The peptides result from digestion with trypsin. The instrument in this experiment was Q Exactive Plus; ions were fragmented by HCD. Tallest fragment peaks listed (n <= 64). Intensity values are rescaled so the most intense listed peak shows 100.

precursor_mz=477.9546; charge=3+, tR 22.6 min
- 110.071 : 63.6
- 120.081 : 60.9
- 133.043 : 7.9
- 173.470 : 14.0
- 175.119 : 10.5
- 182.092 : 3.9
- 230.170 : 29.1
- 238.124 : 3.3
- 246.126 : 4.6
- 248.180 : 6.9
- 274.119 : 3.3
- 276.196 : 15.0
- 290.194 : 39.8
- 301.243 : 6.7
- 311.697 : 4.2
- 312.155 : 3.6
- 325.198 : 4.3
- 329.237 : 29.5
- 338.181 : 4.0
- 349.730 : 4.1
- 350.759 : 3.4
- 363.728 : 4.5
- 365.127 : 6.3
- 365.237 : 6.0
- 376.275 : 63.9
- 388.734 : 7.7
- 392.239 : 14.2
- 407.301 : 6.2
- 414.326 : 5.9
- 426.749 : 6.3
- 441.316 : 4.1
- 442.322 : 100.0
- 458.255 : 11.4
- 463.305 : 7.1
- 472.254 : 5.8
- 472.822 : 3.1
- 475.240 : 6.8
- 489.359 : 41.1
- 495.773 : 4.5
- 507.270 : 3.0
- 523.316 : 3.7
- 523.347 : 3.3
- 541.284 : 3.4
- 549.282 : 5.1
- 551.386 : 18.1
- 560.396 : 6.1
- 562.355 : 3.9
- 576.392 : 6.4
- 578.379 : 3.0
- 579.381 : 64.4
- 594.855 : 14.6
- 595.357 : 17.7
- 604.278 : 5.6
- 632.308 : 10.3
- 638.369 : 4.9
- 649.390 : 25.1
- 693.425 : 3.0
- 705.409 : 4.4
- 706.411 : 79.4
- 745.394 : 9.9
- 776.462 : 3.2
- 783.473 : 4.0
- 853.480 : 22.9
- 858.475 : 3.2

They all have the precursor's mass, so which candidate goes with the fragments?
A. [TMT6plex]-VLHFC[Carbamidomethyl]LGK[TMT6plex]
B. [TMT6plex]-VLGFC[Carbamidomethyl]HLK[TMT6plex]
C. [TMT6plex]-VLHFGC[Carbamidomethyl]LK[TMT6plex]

Candidate C, [TMT6plex]-VLHFGC[Carbamidomethyl]LK[TMT6plex]. Counting the matched b and y ions gives 9 for A, 6 for B and 15 for C.

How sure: 99%
Peak labels: 110.071 = imm(H); 120.081 = imm(F); 133.043 = imm(C(cam)); 230.170 = intact tag; 290.194 = b3^2; 301.243 = a1; 325.198 = y3^2; 329.237 = b1; 363.728 = b4^2; 365.127 = FGC[Carbamidomethyl] internal; 376.275 = y1; 392.239 = b5^2; 414.326 = a2; 442.322 = b2; 472.254 = b6^2; 489.359 = y2; 495.773 = y6^2; 551.386 = a3; 579.381 = b3; 649.390 = y3; 706.411 = y4; 783.473 = b5; 853.480 = y5